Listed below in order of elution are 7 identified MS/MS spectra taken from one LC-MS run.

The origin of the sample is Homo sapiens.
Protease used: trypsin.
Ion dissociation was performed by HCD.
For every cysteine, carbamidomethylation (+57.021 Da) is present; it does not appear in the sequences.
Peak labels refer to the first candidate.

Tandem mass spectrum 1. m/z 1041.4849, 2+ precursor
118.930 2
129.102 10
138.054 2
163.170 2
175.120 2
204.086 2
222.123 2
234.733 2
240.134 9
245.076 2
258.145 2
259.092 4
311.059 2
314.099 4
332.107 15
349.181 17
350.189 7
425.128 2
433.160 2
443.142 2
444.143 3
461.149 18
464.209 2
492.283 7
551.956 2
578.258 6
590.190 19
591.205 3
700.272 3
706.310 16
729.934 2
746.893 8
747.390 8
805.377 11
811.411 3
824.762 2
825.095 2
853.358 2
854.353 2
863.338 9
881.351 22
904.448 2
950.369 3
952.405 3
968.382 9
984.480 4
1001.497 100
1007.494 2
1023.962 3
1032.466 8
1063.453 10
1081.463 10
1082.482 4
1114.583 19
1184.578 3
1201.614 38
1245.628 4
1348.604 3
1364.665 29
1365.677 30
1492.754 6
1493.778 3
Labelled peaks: y1 175.120; y3 349.181; y4 464.209; y5 578.258; y6 706.310; y7 805.377; y8 904.448; y9 1001.497; y10 1114.583; y11 1201.614; y12 1364.665; y13 1492.754; y13++ 746.893; y14++ 811.411; b3 332.107; b4 461.149; b5 590.190; b7 881.351; b8 968.382; b9 1081.463; y9-NH3 984.480; y11-NH3 1184.578; b3-H2O 314.099; b4-H2O 443.142; b6-H2O 700.272; b7-H2O 863.338; b8-H2O 950.369; b9-H2O 1063.453; a7 853.358; parent-H2O++ 1032.466; int. EK-H2O 240.134; int. DE 245.076; int. EK 258.145; int. EE 259.092; int. KYSL 492.283; y13++ isotope 747.390; y12 isotope 1365.677
Suggested sequence: [+42.0106]-SSDEEKYSLPVVQNDSSR
ID confidence: almost certain, 99%
Theoretical neutral mass: 2080.9549 Da
Mass error: +0.2 ppm
Order not shown by the fragments: S1-D3

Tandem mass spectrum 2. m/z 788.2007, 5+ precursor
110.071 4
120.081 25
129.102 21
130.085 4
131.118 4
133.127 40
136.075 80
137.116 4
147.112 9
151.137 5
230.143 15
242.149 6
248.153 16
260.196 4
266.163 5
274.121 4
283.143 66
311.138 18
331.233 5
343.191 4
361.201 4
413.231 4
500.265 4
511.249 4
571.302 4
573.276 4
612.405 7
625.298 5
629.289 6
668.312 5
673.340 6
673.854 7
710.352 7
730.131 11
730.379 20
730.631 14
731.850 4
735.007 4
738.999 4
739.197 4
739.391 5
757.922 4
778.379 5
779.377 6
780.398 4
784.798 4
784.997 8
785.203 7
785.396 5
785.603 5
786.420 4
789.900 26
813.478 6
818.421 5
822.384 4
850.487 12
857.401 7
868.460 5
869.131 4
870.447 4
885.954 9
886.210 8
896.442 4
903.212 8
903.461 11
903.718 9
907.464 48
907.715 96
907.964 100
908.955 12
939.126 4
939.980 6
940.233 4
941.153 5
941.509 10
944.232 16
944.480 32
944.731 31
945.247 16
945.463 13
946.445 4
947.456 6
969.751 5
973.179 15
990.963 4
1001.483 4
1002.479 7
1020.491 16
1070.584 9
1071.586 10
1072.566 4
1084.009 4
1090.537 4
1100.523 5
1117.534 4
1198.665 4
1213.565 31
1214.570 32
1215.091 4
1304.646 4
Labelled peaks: y1 147.112; y2 260.196; y3 331.233; y6 612.405; y8 813.478; y10 1070.584; y11 1198.665; y23+++ 868.460; y26+++ 973.179; b2 311.138; b5 668.312; b7 822.384; b9 1020.491; b10 1117.534; b19++ 1100.523; y1-H2O 129.102; y1-NH3 130.085; b9-H2O 1002.479; b14-H2O++ 779.377; a2 283.143; parent-NH3^5 784.798; imm(F) 120.081; imm(Y) 136.075; parent-NH3^5 isotope 784.997; parent-NH3^5 2nd isotope 785.203; y10 isotope 1071.586
Suggested sequence: YFSNRPGPTPGCQLPRPNCPVETLKEQSNPALAIK
ID confidence: highly likely, 90%
Theoretical neutral mass: 3935.9775 Da
Mass error: -2.6 ppm
Order not shown by the fragments: Y1-F2, S3-R5, P6-G7, P8-T9, G11-C12, Q13-C19, P20-L24, E26-Q27, S28-N29, P30-L32

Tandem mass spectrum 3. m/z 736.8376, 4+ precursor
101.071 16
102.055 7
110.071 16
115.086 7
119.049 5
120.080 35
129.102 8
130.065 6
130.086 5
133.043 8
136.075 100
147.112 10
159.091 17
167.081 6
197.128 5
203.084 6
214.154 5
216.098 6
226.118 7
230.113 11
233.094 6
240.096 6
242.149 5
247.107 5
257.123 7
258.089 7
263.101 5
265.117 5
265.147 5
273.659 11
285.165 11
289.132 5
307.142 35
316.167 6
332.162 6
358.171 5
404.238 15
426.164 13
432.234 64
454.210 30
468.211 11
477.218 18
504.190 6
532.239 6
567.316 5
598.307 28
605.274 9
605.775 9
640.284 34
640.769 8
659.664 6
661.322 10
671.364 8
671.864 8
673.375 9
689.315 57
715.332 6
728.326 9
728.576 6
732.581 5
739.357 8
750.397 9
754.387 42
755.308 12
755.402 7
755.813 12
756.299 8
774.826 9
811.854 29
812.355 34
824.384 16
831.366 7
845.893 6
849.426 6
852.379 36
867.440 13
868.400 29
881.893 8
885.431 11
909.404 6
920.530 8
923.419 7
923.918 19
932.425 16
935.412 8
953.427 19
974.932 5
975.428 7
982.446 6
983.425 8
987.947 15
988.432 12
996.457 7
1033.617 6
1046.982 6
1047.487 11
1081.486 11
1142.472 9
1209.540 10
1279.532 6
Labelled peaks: y1 147.112; y2 307.142; y3 454.210; y4 640.284; y5 739.357; y6 868.400; y7 982.446; y8 1142.472; y9 1279.532; y11++ 755.308; y12++ 811.854; y14++ 932.425; y15++ 996.457; y16++ 1046.982; b2 285.165; b3 432.234; b4++ 265.147; b5 689.315; b6 852.379; b7 953.427; b7++ 477.218; b8 1081.486; b9 1209.540; b9++ 605.274; y1-H2O 129.102; y1-NH3 130.086; y2-H2O 289.132; y14-H2O++ 923.419; y14-NH3++ 923.918; y15-NH3++ 987.947; b7-H2O 935.412; b7-H2O++ 468.211; b8-H2O++ 532.239; a3 404.238; a5 661.322; a6 824.384; parent-NH3++++ 732.581; int. QI-CO 214.154; int. TQ 230.113; int. QI 242.149; int. YT-H2O 247.107; int. QQ 257.123; int. PC 258.089; int. YT 265.117; int. TQQ 358.171; imm(Q) 101.071; imm(E) 102.055; imm(H) 110.071; imm(F) 120.080; imm(C(cam)) 133.043; imm(Y) 136.075; imm(W) 159.091; b9++ isotope 605.775; y11++ isotope 755.813; y12++ isotope 812.355; y16++ isotope 1047.487
Suggested sequence: RQFPCYTQQILTEHCNEVWFCK
ID confidence: almost certain, 99%
Theoretical neutral mass: 2943.3255 Da
Mass error: -1.4 ppm
Order not shown by the fragments: R1-Q2, T12-E13

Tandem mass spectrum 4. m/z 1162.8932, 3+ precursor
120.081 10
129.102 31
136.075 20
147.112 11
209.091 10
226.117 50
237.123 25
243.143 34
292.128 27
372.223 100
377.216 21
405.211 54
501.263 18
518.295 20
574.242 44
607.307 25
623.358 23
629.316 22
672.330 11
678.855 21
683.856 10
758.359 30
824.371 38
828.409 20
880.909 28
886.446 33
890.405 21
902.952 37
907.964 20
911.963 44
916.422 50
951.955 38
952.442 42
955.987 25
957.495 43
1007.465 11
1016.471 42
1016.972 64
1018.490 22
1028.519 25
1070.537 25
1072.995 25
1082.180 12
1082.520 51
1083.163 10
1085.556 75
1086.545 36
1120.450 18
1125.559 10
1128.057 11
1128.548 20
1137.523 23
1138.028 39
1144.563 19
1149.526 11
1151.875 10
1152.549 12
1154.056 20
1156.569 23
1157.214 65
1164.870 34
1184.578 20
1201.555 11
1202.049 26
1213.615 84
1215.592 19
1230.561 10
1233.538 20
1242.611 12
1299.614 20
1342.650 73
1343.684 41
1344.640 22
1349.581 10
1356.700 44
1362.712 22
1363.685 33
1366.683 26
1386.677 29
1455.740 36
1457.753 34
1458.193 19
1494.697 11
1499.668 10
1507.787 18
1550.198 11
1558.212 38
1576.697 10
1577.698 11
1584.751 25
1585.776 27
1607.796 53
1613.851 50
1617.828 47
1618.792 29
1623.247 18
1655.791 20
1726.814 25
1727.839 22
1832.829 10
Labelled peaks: y1 147.112; y3 372.223; y4 501.263; y5 629.316; y6 758.359; y7 886.446; y8 957.495; y9 1028.519; y10 1085.556; y11 1156.569; y12 1213.615; y12++ 607.307; y13 1342.650; y14 1455.740; y15 1584.751; y16 1655.791; y16++ 828.409; y17 1726.814; y19++ 955.987; y31+++ 1082.180; b2 243.143; b5 574.242; b8 890.405; b10 1120.450; b11 1233.538; b14 1576.697; b15++ 824.371; b16++ 880.909; b17++ 916.422; b18++ 951.955; b19++ 1016.471; b20++ 1072.995; b21++ 1137.523; b23++ 1201.555; b30++ 1558.212; y1-H2O 129.102; y18-NH3++ 911.963; b2-NH3 226.117; b19-H2O++ 1007.465; b21-H2O++ 1128.548; parent-NH3+++ 1157.214; b19++ isotope 1016.972; b21++ isotope 1138.028; b23++ isotope 1202.049; b14 isotope 1577.698
Suggested sequence: NKSEDSTKDDIDLDALAAEIEGAGAAKEQEPQK
ID confidence: almost certain, 99%
Theoretical neutral mass: 3485.6645 Da
Mass error: -1.9 ppm
Order not shown by the fragments: N1-K2, S3-D5, S6-K8, D12-D14, P31-Q32

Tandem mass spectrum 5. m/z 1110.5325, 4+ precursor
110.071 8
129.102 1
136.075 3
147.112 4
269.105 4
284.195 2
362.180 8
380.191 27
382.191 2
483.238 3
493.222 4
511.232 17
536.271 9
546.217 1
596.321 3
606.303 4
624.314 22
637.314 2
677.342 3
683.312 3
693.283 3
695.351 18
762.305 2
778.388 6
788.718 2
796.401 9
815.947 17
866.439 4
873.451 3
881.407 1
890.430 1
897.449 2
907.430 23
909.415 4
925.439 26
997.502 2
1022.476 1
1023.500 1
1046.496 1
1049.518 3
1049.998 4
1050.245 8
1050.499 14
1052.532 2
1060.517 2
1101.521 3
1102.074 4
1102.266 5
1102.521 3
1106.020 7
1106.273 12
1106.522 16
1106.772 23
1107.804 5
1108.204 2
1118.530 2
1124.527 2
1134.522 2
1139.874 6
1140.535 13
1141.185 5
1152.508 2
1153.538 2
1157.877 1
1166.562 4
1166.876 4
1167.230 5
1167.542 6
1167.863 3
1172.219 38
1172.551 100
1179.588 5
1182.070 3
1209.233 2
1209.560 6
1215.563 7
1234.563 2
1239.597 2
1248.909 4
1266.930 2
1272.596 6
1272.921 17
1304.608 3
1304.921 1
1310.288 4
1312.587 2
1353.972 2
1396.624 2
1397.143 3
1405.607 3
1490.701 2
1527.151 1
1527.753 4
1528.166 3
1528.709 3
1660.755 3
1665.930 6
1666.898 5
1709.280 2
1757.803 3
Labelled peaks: y1 147.112; y4 536.271; y5 637.314; y10 1049.518; y15++ 815.947; y16++ 873.451; y19++ 1060.517; y21++ 1182.070; y22++ 1239.597; y29++ 1660.755; y30++ 1709.280; y30+++ 1139.874; y31++ 1757.803; y31+++ 1172.219; y33+++ 1248.909; y34+++ 1272.596; y35+++ 1310.288; y36+++ 1353.972; y37++++ 1049.998; b3 380.191; b4 511.232; b5 624.314; b6 695.351; b7 796.401; b8 925.439; b9 1022.476; b27+++ 1050.499; y1-H2O 129.102; b3-H2O 362.180; b4-H2O 493.222; b5-H2O 606.303; b6-H2O 677.342; b7-H2O 778.388; b8-H2O 907.430; b10-H2O 1101.521; b21-H2O++ 1215.563; a4 483.238; a5 596.321; a8 897.449; parent-H2O++++ 1106.020; parent-NH3++++ 1106.273; int. HM 269.105; int. ILG 284.195; int. LHM 382.191; imm(H) 110.071; imm(Y) 136.075; y37++++ isotope 1050.245; b10-H2O isotope 1102.521; parent-NH3++++ isotope 1106.522; parent-NH3++++ 2nd isotope 1106.772; y31+++ isotope 1172.551; y34+++ isotope 1272.921
Suggested sequence: ELHMLATEPPPGITCWQDKDQMDDLRAQILGGANTPYEK
ID confidence: highly likely, 90%
Theoretical neutral mass: 4438.1032 Da
Mass error: -0.5 ppm
Order not shown by the fragments: E1-L2, P11-Q17, K19-D20, Q21-D23, L25-A27, Q28-I29, L30-N34, P36-E38

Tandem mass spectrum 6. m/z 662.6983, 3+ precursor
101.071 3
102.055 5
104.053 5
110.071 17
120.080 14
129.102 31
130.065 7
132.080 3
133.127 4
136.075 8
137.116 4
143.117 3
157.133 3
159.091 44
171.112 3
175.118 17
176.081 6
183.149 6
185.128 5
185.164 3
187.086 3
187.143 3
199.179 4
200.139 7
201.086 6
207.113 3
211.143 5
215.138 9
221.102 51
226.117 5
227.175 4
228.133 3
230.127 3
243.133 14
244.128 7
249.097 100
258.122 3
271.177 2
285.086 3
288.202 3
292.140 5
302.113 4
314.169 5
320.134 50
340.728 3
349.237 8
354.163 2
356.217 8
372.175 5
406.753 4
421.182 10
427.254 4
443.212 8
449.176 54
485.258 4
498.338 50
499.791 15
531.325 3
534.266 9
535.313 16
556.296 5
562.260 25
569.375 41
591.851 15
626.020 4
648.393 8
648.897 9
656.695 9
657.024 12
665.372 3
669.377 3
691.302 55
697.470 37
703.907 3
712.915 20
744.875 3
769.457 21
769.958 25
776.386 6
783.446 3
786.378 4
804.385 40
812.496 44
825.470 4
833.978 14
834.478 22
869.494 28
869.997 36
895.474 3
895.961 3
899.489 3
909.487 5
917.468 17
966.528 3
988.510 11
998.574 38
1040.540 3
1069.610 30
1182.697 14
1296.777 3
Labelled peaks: y1 175.118; y2 288.202; y4 498.338; y5 569.375; y6 697.470; y6++ 349.237; y7 812.496; y7++ 406.753; y8 998.574; y8++ 499.791; y9 1069.610; y9++ 535.313; y10 1182.697; y10++ 591.851; y11++ 648.393; y12++ 712.915; y13++ 769.457; y14++ 833.978; y15++ 869.494; b2 249.097; b3 320.134; b4 449.176; b5 562.260; b6 691.302; b7 804.385; b8 917.468; b9 988.510; b13++ 744.875; y2-NH3 271.177; y6-NH3++ 340.728; y12-H2O++ 703.907; y14-NH3++ 825.470; b7-H2O 786.378; a2 221.102; a3 292.140; a4 421.182; a5 534.266; a7 776.386; parent-H2O+++ 656.695; parent-NH3+++ 657.024; int. LA-CO 157.133; int. PI-CO 183.149; int. LA 185.128; int. IL-CO 199.179; int. KA 200.139; int. AE 201.086; int. PI 211.143; int. EI-CO 215.138; int. IL 227.175; int. AW-CO 230.127; int. EI 243.133; int. DK 244.128; int. AW 258.122; int. WD 302.113; int. AEI 314.169; int. EIE-H2O 354.163; int. IEI 356.217; int. EIE 372.175; int. EILA 427.254; int. AEIE 443.212; int. EIEI 485.258; imm(Q) 101.071; imm(E) 102.055; imm(H) 110.071; imm(W) 159.091; y11++ isotope 648.897; y13++ isotope 769.958; y14++ isotope 834.478; y15++ isotope 869.997
Suggested sequence: [-17.0265]-QHAEIEILAWDKAPILR
ID confidence: almost certain, 99%
Theoretical neutral mass: 1985.0734 Da
Mass error: -0.2 ppm
Order not shown by the fragments: Q1-H2, P14-I15

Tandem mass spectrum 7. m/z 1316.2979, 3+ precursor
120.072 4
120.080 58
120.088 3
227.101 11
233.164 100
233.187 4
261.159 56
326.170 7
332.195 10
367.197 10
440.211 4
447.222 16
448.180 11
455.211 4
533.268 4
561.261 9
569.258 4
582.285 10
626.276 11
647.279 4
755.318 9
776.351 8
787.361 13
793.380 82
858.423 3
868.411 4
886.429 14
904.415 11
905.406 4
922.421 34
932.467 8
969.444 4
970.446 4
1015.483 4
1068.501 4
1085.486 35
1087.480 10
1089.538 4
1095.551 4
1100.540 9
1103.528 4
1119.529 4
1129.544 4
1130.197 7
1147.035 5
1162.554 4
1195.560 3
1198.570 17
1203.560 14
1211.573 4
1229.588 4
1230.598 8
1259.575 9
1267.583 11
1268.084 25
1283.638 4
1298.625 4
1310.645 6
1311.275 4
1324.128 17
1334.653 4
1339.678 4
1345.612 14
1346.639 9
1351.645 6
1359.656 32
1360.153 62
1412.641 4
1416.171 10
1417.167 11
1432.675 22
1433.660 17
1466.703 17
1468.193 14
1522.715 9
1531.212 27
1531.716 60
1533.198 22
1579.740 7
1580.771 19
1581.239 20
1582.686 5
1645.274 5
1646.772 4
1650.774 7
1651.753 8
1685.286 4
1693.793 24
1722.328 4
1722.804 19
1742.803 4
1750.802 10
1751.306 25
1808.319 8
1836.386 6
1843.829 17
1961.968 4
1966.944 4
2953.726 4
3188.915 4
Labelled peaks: y3 367.197; y5 582.285; y7 793.380; y8 922.421; y9 1085.486; y10 1198.570; y12 1432.675; y13 1579.740; y14 1650.774; y20++ 1203.560; y21++ 1267.583; y22++ 1324.128; y23++ 1359.656; y24++ 1416.171; y25++ 1466.703; y26++ 1531.212; y27++ 1580.771; y28++ 1645.274; y29++ 1693.793; y30++ 1722.328; y32++ 1808.319; b2 261.159; b3 332.195; b4 447.222; b6 561.261; b8 787.361; b9 886.429; b10 1015.483; b12 1229.588; y7-NH3 776.351; y8-H2O 904.415; y8-NH3 905.406; y26-NH3++ 1522.715; y29-NH3++ 1685.286; b9-H2O 868.411; b12-H2O 1211.573; a2 233.164; a6 533.268; int. PE 227.101; int. PEV 326.170; int. PEVE 455.211; int. PNSQGY 647.279; imm(F) 120.080; y21++ isotope 1268.084; y23++ isotope 1360.153; y26++ isotope 1531.716
Suggested sequence: FIADGGPEVETIALQNNRENQAFSFLYEPNSQGYK
ID confidence: almost certain, 99%
Theoretical neutral mass: 3945.8810 Da
Mass error: -2.3 ppm
Order not shown by the fragments: F1-I2, N16-Q21, S24-F25, P29-N30, S31-Q32, G33-K35